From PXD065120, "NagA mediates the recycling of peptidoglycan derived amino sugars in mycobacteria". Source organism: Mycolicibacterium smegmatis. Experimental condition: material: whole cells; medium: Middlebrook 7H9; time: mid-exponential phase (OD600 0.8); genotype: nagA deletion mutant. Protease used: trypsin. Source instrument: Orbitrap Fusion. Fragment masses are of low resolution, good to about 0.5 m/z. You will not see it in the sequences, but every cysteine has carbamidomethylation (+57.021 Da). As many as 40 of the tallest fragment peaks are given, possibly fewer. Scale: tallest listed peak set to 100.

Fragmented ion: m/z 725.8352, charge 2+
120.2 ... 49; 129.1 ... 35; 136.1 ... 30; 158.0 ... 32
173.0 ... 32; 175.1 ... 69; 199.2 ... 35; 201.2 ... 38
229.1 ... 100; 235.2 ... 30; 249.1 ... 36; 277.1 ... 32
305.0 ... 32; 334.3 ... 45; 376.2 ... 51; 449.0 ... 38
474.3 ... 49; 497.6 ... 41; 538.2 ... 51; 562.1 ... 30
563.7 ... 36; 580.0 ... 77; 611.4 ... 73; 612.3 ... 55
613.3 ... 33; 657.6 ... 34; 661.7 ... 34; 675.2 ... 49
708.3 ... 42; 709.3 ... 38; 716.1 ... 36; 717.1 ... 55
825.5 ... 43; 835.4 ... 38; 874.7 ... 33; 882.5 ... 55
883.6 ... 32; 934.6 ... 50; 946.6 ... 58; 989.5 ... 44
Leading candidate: LDFEGTLHDM(ox)TR - 0.99
Mods: oxidation on M10; Chemical formula: C61H95N17O22S; Theoretical neutral mass: 1449.6558 Da; Precursor error: +0.0 ppm; Bonds covered: 7 of 11; Protein: Malto-oligosyltrehalose trehalohydrolase (treZ, I7G8P5); Protein positions: 16-27; Residues whose order the peaks leave open: L1-D2, T6-L7, D9-T11
Explained peaks: F immonium 120.2, y1 175.1, a2 201.2, b2 229.1, b3 376.2, y4 538.2, b5 562.1, y5 675.2, precursor-H2O^2 717.1, y8 946.6